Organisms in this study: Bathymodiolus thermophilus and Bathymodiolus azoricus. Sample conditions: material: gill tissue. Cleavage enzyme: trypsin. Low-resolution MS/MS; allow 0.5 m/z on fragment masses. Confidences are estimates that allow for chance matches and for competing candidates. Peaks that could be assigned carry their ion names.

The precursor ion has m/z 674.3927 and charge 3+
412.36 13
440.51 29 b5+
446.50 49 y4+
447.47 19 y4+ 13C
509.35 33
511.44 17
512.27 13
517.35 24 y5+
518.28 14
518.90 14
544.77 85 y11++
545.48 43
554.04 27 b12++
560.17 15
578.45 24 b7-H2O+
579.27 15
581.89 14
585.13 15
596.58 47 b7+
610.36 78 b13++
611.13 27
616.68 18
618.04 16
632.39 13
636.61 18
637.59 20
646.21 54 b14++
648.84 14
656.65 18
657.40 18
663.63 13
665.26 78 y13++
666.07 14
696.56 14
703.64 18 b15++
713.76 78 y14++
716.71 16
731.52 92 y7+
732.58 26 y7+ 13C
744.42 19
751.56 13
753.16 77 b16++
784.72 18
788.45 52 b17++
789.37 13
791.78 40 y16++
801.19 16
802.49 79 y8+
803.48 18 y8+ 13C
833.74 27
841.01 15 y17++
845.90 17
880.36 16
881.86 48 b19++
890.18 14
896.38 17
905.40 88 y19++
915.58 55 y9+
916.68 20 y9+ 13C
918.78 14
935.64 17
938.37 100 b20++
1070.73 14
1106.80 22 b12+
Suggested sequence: IVAGVGVPQITAIADVADALK (near certain)
Modifications: none; Molecular formula: C91H157N23O28; Calculated monoisotopic mass: 2020.1568 Da; Explained intensity: 68%; Backbone bonds with an ion: 14 of 20; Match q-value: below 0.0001; Precursor neutral mass: 2020.156 Da